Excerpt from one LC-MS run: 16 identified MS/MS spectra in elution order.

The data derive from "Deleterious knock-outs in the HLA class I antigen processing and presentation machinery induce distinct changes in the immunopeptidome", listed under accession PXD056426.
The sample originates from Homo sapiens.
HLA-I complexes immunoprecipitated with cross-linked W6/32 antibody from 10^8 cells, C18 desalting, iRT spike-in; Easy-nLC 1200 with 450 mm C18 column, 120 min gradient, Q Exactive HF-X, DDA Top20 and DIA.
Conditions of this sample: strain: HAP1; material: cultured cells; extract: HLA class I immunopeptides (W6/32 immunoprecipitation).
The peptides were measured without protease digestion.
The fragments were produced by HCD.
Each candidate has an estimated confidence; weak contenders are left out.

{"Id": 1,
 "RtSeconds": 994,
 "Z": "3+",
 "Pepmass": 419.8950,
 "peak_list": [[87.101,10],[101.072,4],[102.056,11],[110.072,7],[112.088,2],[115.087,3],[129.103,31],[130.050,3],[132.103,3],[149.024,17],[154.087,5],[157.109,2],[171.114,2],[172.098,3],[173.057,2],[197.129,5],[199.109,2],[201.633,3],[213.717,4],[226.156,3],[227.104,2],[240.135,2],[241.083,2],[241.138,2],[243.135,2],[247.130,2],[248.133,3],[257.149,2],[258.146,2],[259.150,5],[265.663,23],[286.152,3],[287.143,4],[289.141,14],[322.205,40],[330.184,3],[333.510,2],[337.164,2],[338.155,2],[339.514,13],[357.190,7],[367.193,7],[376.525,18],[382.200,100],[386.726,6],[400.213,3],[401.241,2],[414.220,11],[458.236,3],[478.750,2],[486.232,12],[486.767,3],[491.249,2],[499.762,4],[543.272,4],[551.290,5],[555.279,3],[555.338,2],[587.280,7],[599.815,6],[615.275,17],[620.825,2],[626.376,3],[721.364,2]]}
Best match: REAEEARRQL (99%)
Peak assignments: 101.072 imm. Q, 102.056 imm. E, 112.088 imm. R-NH3, 132.103 y_1+, 243.135 y_2-NH3+, 286.152 b_2+, 322.205 y_5++, 357.190 b_3+, 386.726 y_6++, 414.220 precursor-NH3+++, 458.236 a_4+, 486.232 b_4+, 486.767 y_8++, 491.249 b_8-NH3++, 499.762 b_8++, 551.290 y_9++, 555.279 b_9-NH3++, 555.338 y_4-NH3+, 587.280 a_5+, 615.275 b_5+, 626.376 y_5-NH3+

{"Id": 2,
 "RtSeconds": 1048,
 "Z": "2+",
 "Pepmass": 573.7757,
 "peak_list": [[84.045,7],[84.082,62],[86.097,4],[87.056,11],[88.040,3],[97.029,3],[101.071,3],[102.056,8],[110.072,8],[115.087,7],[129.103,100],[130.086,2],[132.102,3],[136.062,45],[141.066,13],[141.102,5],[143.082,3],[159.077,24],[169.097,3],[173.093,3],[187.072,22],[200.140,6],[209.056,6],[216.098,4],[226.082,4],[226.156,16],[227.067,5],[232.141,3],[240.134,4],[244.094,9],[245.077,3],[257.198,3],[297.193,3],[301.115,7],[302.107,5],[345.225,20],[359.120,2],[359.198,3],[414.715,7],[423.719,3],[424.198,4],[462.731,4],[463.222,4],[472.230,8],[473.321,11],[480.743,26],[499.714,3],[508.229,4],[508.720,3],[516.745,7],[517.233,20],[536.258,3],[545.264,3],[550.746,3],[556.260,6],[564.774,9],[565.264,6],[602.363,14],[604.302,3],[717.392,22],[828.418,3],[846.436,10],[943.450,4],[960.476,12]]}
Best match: GENEDEKGRL (99%)
Peak assignments: 84.045 imm. E-H2O, 84.082 imm. K-NH3, 86.097 imm. L/I, 87.056 imm. N, 88.040 imm. D, 102.056 imm. E, 132.102 y_1+, 159.077 a_2+, 187.072 b_2+, 301.115 b_3+, 345.225 y_3+, 359.120 internal-NED, 359.198 y_6++, 414.715 y_7-H2O++, 423.719 y_7++, 472.230 y_8-NH3++, 473.321 y_4+, 480.743 y_8++, 499.714 b_9-NH3++, 508.229 b_9++, 536.258 y_9-H2O++, 545.264 y_9++, 564.774 precursor-H2O++, 565.264 precursor-NH3++, 602.363 y_5+, 717.392 y_6+, 828.418 y_7-H2O+, 846.436 y_7+, 943.450 y_8-NH3+, 960.476 y_8+

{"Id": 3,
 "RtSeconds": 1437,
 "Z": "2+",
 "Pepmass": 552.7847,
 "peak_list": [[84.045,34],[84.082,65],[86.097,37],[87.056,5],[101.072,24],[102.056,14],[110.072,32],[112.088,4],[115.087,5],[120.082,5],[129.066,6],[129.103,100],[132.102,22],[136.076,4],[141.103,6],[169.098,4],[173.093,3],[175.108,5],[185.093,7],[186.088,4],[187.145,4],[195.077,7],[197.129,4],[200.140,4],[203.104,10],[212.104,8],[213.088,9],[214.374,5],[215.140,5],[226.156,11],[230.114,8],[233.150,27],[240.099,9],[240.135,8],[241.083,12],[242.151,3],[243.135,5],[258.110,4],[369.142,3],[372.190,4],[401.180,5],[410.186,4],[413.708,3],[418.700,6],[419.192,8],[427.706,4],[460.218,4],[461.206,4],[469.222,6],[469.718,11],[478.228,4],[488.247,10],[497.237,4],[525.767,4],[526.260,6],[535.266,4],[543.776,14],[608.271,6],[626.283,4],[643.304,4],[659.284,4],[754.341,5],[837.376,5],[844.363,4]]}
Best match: QEEKQQTTL (99%)
Peak assignments: 84.045 imm. E-H2O, 84.082 imm. K-NH3, 86.097 imm. L/I, 101.072 a_1+, 102.056 imm. E, 132.102 y_1+, 215.140 y_2-H2O+, 230.114 a_2+, 233.150 y_2+, 240.099 b_2-H2O+, 241.083 b_2-NH3+, 258.110 b_2+, 369.142 b_3-H2O+, 427.706 b_7-H2O++, 478.228 b_8-H2O++, 497.237 b_4-H2O+, 543.776 precursor-H2O++, 626.283 b_5-NH3+, 643.304 b_5+, 754.341 b_6-NH3+

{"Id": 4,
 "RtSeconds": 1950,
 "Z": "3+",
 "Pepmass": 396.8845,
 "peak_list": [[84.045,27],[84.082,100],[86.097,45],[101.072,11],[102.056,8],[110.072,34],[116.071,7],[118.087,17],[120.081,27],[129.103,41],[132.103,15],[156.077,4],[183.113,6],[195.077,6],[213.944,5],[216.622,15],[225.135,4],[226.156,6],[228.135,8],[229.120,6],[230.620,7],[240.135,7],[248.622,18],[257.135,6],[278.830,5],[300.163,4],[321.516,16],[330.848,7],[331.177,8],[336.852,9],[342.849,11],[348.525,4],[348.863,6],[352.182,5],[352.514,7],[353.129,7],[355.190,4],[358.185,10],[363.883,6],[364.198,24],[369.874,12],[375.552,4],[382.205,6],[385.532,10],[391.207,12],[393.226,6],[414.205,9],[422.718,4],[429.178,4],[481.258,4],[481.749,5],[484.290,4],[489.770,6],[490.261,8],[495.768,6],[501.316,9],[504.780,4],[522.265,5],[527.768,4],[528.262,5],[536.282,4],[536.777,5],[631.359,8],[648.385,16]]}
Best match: KQM[Oxidation]HFRVQV (99%)
Peak assignments: 84.045 imm. Q-NH3, 84.082 imm. K-NH3, 101.072 imm. Q, 110.072 imm. H, 118.087 y_1+, 120.081 imm. F, 228.135 y_2-H2O+, 229.120 y_2-NH3+, 240.135 b_2-NH3+, 375.552 precursor-CH4SO+++, 391.207 precursor-NH3+++, 393.226 y_6++, 414.205 b_6-NH3++, 422.718 b_6++, 484.290 y_4-NH3+, 501.316 y_4+, 522.265 y_8-NH3++, 527.768 b_8-NH3++, 536.282 b_8++, 631.359 y_5-NH3+, 648.385 y_5+

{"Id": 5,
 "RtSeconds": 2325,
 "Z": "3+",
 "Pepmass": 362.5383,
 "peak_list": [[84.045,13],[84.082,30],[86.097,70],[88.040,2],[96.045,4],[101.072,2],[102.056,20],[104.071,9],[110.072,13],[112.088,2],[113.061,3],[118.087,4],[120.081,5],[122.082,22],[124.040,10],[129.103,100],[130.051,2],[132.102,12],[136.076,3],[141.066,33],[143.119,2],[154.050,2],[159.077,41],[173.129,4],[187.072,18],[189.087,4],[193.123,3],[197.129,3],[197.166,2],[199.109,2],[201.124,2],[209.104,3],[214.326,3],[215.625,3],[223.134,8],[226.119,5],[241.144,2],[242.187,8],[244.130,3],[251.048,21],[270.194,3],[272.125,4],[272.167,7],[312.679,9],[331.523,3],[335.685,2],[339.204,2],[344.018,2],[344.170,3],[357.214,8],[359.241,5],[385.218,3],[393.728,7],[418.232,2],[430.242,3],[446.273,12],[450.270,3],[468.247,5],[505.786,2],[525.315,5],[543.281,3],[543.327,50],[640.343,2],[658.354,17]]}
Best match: GELKDPSRAI (99%)
Peak assignments: 84.045 imm. E-H2O, 84.082 imm. K-NH3, 86.097 imm. L/I, 88.040 imm. D, 102.056 imm. E, 112.088 imm. R-NH3, 132.102 y_1+, 159.077 a_2+, 187.072 b_2+, 272.167 y_5++, 357.214 internal-LKD, 359.241 y_3+, 385.218 y_7-NH3++, 393.728 y_7++, 446.273 y_4+, 450.270 y_8++, 505.786 y_9-H2O++, 525.315 y_5-H2O+, 543.281 b_5+, 543.327 y_5+, 658.354 y_6+

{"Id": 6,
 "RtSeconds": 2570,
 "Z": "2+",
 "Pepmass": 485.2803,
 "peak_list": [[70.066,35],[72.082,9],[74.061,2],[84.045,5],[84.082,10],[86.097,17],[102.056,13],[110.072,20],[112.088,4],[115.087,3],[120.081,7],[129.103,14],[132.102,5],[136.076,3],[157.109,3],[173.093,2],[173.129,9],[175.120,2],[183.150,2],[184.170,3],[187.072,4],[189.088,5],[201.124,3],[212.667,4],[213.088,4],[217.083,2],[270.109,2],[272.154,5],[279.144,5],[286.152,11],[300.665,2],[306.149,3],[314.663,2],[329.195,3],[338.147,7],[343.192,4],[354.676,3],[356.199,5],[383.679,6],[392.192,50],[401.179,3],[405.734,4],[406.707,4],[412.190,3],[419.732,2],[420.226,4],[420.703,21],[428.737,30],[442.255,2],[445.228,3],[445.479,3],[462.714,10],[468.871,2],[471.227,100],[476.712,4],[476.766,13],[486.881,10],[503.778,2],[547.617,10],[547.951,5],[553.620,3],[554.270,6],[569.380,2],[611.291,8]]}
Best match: REDRAPLL (90%)
Peak assignments: 70.066 imm. P, 84.045 imm. E-H2O, 86.097 imm. L/I, 102.056 imm. E, 112.088 imm. R-NH3, 132.102 y_1+, 279.144 b_4++, 286.152 b_2+, 306.149 b_5-NH3++, 314.663 b_5++, 354.676 b_6-NH3++, 401.179 b_3+, 419.732 b_7++, 476.766 precursor-NH3++, 569.380 y_5+, 611.291 b_5-NH3+

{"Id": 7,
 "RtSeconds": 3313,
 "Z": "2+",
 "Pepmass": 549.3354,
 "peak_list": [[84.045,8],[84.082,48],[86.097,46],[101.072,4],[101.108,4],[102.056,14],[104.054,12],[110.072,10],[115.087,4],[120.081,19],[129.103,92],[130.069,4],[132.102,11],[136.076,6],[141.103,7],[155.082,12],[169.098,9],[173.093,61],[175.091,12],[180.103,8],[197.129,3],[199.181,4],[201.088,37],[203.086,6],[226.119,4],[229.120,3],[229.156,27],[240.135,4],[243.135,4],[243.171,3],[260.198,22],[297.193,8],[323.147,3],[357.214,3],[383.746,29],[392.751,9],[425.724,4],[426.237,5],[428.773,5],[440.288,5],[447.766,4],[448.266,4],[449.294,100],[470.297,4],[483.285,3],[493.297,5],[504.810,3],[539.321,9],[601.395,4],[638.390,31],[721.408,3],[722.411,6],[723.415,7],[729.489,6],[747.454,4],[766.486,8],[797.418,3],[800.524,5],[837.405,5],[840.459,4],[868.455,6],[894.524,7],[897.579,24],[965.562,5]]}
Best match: AEPAKELVKL (99%)
Peak assignments: 84.045 imm. E-H2O, 84.082 imm. K-NH3, 86.097 imm. L/I, 101.108 imm. K, 102.056 imm. E, 132.102 y_1+, 173.093 a_2+, 201.088 b_2+, 240.135 b_5-H2O++, 243.171 y_2-NH3+, 260.198 y_2+, 297.193 internal-PAK, 426.237 internal-EPAK, 440.288 y_8-H2O++, 449.294 y_8++, 470.297 internal-KELV, 504.810 y_9-H2O++, 539.321 internal-PAKEL, 601.395 y_5+, 638.390 internal-PAKELV, 729.489 y_6+, 800.524 y_7+, 897.579 y_8+

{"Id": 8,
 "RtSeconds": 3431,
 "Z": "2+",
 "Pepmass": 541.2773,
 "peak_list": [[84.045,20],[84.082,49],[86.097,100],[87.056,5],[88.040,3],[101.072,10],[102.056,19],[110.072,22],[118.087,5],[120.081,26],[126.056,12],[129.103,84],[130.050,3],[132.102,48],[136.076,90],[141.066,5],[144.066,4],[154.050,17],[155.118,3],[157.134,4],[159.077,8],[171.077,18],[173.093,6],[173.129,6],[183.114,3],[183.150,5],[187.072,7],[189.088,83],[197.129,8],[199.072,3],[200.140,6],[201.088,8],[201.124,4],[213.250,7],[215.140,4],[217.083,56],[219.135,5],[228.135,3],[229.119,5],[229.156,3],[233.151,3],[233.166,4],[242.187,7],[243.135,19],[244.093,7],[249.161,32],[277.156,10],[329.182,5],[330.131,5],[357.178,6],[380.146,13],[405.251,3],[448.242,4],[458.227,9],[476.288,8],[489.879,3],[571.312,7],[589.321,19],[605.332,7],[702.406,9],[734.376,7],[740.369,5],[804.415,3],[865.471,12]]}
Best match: SEYIKAEEL (99%)
Peak assignments: 84.045 imm. E-H2O, 84.082 imm. K-NH3, 86.097 imm. L/I, 102.056 imm. E, 132.102 y_1+, 136.076 imm. Y, 173.093 internal-AE-CO, 189.088 a_2+, 199.072 b_2-H2O+, 200.140 internal-KA, 201.088 internal-AE, 217.083 b_2+, 242.187 internal-IK, 243.135 y_2-H2O+, 249.161 internal-YI-CO, 277.156 internal-YI, 329.182 internal-KAE, 330.131 internal-AEE, 380.146 b_3+, 405.251 internal-YIK, 458.227 internal-KAEE, 476.288 internal-YIKA, 571.312 y_5-H2O+, 589.321 y_5+, 702.406 y_6+, 865.471 y_7+

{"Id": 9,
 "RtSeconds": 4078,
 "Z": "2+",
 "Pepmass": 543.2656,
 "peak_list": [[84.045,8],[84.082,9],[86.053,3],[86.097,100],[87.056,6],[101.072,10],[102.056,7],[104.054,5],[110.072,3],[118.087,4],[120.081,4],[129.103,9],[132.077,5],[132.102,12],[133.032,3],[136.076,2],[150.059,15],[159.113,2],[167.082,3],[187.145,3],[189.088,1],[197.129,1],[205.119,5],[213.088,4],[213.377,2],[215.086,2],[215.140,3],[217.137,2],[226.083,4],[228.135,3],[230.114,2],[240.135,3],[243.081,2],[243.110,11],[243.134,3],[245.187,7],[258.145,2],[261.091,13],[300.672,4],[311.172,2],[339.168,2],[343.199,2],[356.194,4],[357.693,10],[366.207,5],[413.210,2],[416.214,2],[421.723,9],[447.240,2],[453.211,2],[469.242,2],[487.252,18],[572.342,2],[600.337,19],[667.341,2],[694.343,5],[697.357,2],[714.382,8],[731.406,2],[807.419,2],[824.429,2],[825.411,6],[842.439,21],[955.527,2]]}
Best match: KESTTFIEM (85%); else DQQNNKPEI (5%)
More than one peptide fits the precursor and some of the fragments.
Peak assignments (best match): 84.045 imm. E-H2O, 84.082 imm. K-NH3, 86.097 imm. L/I, 102.056 imm. E, 104.054 imm. M, 120.081 imm. F, 150.059 y_1+, 240.135 b_2-H2O+, 258.145 b_2+, 261.091 y_2-H2O+, 694.343 b_6+, 807.419 b_7+
Probable co-eluting peptide: KESAAINQIL, 2+, precursor 543.81. Ions: 132.102 y_1+, 245.187 y_2+, 416.214 b_4+, 487.252 b_5+, 600.337 b_6+, 714.382 b_7+, 842.439 b_8+, 955.527 b_9+

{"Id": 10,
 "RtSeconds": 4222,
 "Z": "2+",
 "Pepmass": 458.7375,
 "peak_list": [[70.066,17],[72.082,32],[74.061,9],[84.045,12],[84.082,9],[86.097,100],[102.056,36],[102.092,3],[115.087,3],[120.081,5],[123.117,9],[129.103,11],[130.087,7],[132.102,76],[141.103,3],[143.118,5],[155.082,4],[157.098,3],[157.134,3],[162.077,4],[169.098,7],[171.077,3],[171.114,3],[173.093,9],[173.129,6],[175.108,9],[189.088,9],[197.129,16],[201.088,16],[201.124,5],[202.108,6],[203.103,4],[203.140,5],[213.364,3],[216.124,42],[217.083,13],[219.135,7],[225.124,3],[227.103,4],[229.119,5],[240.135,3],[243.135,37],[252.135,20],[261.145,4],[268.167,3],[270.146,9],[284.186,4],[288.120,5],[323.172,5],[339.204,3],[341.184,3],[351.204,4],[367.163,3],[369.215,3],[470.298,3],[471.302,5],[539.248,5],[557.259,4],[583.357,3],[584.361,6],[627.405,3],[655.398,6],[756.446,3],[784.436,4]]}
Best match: SEAPATVEL (99%)
Peak assignments: 70.066 imm. P, 72.082 imm. V, 74.061 imm. T, 84.045 imm. E-H2O, 86.097 imm. L/I, 102.056 imm. E, 132.102 y_1+, 141.103 internal-AP-CO, 155.082 internal-AT-H2O, 169.098 internal-AP, 173.093 internal-AT, 173.129 internal-TV-CO, 189.088 a_2+, 201.088 internal-EA, 201.124 internal-TV, 217.083 b_2+, 229.119 internal-VE, 240.135 internal-APA, 243.135 y_2-H2O+, 252.135 internal-PAT-H2O, 261.145 y_2+, 270.146 internal-PAT, 288.120 b_3+, 341.184 internal-APAT, 367.163 b_4-H2O+, 369.215 internal-PATV, 539.248 b_6-H2O+, 557.259 b_6+

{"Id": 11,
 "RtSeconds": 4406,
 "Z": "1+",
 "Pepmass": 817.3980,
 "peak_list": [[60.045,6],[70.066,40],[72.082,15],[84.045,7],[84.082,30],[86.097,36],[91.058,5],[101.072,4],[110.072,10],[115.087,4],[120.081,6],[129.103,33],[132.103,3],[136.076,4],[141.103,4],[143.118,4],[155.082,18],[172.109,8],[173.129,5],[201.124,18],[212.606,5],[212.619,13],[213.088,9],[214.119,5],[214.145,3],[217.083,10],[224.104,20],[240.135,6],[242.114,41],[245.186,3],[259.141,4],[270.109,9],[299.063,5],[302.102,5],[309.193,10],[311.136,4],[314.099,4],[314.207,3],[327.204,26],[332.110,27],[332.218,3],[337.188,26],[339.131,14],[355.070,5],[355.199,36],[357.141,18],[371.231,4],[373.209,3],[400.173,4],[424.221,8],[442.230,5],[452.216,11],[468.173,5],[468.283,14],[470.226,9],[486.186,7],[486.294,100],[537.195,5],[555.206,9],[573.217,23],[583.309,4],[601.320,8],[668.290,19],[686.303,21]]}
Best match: SEDPGSLL (99%)
Peak assignments: 60.045 a_1+, 70.066 imm. P, 84.045 imm. E-H2O, 86.097 imm. L/I, 132.103 y_1+, 155.082 internal-PG, 173.129 internal-SL-CO, 201.124 internal-SL, 213.088 internal-DP, 217.083 b_2+, 224.104 internal-PGS-H2O, 242.114 internal-PGS, 245.186 y_2+, 270.109 internal-DPG, 314.207 y_3-H2O+, 332.110 b_3+, 332.218 y_3+, 355.199 internal-PGSL, 357.141 internal-DPGS, 371.231 y_4-H2O+, 468.173 b_5-H2O+, 468.283 y_5-H2O+, 486.186 b_5+, 486.294 y_5+, 555.206 b_6-H2O+, 573.217 b_6+, 583.309 y_6-H2O+, 601.320 y_6+, 668.290 b_7-H2O+, 686.303 b_7+

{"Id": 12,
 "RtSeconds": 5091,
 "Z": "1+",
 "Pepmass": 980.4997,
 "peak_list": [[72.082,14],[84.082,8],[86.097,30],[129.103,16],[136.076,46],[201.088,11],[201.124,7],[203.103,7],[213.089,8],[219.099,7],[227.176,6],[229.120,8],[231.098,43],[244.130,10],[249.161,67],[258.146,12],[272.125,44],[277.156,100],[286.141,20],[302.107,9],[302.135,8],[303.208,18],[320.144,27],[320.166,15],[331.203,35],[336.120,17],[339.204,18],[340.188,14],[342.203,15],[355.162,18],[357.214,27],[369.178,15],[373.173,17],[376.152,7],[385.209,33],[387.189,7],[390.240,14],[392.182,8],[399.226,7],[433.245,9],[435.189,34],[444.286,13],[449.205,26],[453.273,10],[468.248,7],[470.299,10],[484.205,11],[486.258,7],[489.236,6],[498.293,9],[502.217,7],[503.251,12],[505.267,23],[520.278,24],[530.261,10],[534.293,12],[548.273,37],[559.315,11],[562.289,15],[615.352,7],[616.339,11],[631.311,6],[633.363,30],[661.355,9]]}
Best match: YLLDGVTEA (99%)
Peak assignments: 72.082 imm. V, 86.097 imm. L/I, 136.076 imm. Y, 201.088 y_2-H2O+, 219.099 y_2+, 249.161 a_2+, 258.146 internal-GVT, 272.125 internal-DGV, 277.156 b_2+, 286.141 internal-LDG, 302.135 y_3-H2O+, 320.144 y_3+, 342.203 internal-LLD, 373.173 internal-DGVT, 385.209 internal-LDGV, 387.189 internal-GVTE, 390.240 b_3+, 399.226 internal-LLDG, 505.267 b_4+, 534.293 a_5+, 562.289 b_5+, 633.363 a_6+, 661.355 b_6+

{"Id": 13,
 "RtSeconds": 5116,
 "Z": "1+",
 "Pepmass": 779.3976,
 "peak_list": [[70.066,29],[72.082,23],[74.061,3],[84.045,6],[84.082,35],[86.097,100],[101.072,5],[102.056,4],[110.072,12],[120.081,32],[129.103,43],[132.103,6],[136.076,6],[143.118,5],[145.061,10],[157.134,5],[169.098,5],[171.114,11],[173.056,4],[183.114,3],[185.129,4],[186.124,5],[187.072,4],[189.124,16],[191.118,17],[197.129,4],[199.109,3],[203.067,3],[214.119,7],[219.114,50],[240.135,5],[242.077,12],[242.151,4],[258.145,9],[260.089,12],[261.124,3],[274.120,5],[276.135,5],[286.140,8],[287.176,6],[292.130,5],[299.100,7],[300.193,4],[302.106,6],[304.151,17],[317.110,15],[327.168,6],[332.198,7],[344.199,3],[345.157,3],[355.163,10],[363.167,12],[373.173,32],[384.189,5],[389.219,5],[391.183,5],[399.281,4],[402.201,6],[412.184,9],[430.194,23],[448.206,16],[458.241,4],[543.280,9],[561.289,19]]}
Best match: FAIGSDGL (99%)
Peak assignments: 86.097 imm. L/I, 120.081 imm. F, 132.103 y_1+, 145.061 internal-GS, 157.134 internal-AI-CO, 171.114 y_2-H2O+, 173.056 internal-DG, 185.129 internal-AI, 189.124 y_2+, 191.118 a_2+, 203.067 internal-SD, 219.114 b_2+, 240.135 internal-IGS-H2O, 242.077 internal-GSD-H2O, 242.151 internal-AIG, 258.145 internal-IGS, 260.089 internal-GSD, 286.140 y_3-H2O+, 304.151 y_3+, 317.110 internal-GSDG, 332.198 b_3+, 373.173 y_4-H2O+, 389.219 b_4+, 391.183 y_4+, 430.194 y_5-H2O+, 448.206 y_5+, 458.241 b_5-H2O+, 543.280 y_6-H2O+, 561.289 y_6+

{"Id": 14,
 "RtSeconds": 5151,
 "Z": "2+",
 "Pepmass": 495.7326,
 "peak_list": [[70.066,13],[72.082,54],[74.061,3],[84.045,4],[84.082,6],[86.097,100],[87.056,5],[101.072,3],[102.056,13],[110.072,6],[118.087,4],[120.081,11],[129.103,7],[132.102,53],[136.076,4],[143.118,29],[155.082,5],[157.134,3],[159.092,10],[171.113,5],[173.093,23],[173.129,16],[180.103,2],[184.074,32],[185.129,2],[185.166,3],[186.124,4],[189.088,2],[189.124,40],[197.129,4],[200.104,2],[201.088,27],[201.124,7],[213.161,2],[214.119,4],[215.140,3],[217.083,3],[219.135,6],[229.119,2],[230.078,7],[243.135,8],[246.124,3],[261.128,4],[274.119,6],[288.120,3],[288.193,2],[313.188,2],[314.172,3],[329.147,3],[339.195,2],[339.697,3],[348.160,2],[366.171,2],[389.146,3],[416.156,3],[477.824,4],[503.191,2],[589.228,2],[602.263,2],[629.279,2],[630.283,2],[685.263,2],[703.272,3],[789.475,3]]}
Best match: AESWDNVGL (99%)
Peak assignments: 72.082 imm. V, 84.045 imm. E-H2O, 86.097 imm. L/I, 87.056 imm. N, 102.056 imm. E, 132.102 y_1+, 159.092 imm. W, 171.113 y_2-H2O+, 173.093 a_2+, 186.124 internal-NV-CO, 189.088 internal-ES-CO, 189.124 y_2+, 201.088 b_2+, 214.119 internal-NV, 217.083 internal-ES, 230.078 internal-DN, 246.124 internal-SW-CO, 274.119 internal-SW, 288.120 b_3+, 288.193 y_3+, 329.147 internal-DNV, 389.146 internal-SWD, 416.156 internal-WDN, 503.191 internal-SWDN, 589.228 b_5+, 685.263 b_6-H2O+, 703.272 b_6+

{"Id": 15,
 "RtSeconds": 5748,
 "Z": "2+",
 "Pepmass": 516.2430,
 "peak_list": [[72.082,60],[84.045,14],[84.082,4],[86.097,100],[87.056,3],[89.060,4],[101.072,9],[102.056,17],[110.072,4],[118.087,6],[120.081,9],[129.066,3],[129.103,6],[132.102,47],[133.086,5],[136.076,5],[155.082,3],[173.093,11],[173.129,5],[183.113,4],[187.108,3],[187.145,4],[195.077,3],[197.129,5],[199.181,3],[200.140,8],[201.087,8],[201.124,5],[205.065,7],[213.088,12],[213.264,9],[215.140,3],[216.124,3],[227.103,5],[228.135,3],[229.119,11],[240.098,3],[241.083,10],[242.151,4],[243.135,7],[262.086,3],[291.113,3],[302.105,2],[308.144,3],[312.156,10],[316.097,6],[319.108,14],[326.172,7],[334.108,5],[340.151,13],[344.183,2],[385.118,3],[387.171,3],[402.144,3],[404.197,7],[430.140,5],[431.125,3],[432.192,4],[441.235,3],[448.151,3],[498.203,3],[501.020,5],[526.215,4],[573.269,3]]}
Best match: [Gln->pyro-Glu]-QEVEGM[Oxidation]NIL (85%)
Peak assignments: 72.082 imm. V, 84.045 a_1+, 86.097 imm. L/I, 87.056 imm. N, 101.072 imm. Q, 102.056 imm. E, 132.102 y_1+, 200.140 internal-NI-CO, 201.124 internal-EV-CO, 205.065 internal-GM[Oxidation], 213.088 a_2+, 228.135 internal-NI, 229.119 internal-EV, 241.083 b_2+, 262.086 internal-M[Oxidation]N, 312.156 a_3+, 316.097 internal-EGM[Oxidation]-H2O, 319.108 internal-GM[Oxidation]N, 334.108 internal-EGM[Oxidation], 340.151 b_3+, 432.192 internal-GM[Oxidation]NI, 448.151 internal-EGM[Oxidation]N, 526.215 b_5+

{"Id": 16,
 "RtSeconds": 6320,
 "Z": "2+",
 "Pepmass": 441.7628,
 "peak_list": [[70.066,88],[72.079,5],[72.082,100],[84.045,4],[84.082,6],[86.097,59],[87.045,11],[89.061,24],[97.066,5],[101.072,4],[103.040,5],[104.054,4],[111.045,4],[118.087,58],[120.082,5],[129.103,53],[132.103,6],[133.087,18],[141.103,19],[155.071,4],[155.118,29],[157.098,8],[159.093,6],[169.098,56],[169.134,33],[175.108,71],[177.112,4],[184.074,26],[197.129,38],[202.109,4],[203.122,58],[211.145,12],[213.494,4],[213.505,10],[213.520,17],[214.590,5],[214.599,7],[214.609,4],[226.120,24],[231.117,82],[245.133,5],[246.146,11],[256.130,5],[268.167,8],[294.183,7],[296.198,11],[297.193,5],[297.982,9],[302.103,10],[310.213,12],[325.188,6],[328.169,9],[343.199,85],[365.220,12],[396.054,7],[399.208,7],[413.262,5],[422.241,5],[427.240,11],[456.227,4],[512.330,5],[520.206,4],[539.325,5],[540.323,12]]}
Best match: VMIPVPAGV (99%)
Peak assignments: 70.066 imm. P, 72.082 imm. V, 86.097 imm. L/I, 104.054 imm. M, 118.087 y_1+, 141.103 internal-PA-CO, 157.098 y_2-H2O+, 169.098 internal-PA, 169.134 internal-PV-CO, 175.108 y_2+, 197.129 internal-PV, 203.122 a_2+, 211.145 internal-IP, 226.120 internal-PAG, 231.117 b_2+, 245.133 internal-MI, 246.146 y_3+, 268.167 internal-VPA, 294.183 internal-PVP, 310.213 internal-IPV, 325.188 y_4-H2O+, 343.199 y_4+, 365.220 internal-PVPA, 422.241 internal-PVPAG, 512.330 a_5+, 539.325 y_6+, 540.323 b_5+